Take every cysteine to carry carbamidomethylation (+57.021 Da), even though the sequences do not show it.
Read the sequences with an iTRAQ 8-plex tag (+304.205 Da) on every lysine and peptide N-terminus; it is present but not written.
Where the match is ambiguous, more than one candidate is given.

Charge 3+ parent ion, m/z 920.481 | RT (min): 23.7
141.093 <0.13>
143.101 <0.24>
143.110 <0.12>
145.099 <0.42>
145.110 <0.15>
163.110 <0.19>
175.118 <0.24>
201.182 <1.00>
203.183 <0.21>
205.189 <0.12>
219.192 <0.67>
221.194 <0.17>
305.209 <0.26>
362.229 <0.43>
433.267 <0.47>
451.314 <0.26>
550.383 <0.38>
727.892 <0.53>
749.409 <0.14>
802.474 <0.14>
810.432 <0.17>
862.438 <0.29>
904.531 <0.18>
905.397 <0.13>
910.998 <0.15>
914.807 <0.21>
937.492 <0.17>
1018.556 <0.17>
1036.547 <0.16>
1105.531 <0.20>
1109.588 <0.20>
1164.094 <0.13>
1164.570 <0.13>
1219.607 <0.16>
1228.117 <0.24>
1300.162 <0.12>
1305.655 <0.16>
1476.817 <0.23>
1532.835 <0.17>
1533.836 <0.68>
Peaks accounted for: 451.314 -> y1, 550.383 -> y2, 802.474 -> y4, 727.892 -> y9^2+, 862.438 -> y12^2+, 1164.094 -> y18^2+, 433.267 -> b1, 749.409 -> b4, 937.492 -> b6, 1036.547 -> b7, 1305.655 -> b10, 1105.531 -> b17^2+, 1018.556 -> b7-H2O, 914.807 -> precursor-NH3^3+
Likeliest peptide: QSTQTSVPGDFPHRDHDVK [90%]
Calculated monoisotopic mass: 2758.4248 Da | Measured neutral mass: 2758.421 Da | Order not shown by the fragments: S2-Q4, T5-S6, P8-D10, F11-D15, H16-D17

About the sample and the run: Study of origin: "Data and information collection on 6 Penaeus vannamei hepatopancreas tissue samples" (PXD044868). The specimen is from Penaeus vannamei. Conditions of this sample: material: hepatopancreas; treatment: white spot syndrome virus infection; time: 12 h post infection. The sample was digested using trypsin. Spectra from Q Exactive HF.